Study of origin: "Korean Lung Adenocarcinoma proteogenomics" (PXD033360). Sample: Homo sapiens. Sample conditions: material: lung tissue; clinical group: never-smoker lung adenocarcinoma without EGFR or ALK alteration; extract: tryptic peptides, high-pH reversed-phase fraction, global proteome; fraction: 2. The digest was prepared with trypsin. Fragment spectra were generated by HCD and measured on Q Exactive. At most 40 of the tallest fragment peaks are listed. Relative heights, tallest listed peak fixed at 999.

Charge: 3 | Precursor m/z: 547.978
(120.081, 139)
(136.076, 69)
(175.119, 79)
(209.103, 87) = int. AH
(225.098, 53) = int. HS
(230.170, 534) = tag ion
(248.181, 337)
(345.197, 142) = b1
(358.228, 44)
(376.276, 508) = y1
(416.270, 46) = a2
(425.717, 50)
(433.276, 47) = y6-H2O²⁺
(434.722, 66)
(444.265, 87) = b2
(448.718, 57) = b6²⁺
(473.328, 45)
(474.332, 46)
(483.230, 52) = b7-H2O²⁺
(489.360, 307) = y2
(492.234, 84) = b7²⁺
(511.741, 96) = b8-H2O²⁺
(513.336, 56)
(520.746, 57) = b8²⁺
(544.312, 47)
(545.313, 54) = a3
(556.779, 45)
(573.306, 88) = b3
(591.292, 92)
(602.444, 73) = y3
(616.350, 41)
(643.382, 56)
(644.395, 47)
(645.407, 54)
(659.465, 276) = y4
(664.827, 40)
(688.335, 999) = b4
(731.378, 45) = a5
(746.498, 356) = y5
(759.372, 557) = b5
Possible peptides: {"[+229.1629]-DVEDAHSGLLK[+229.1629]": "almost certain"}
Chemical formula: C66[13C]8H122N16[15N]2O23 | Theoretical neutral mass: 1640.9139 Da | Organism: Homo sapiens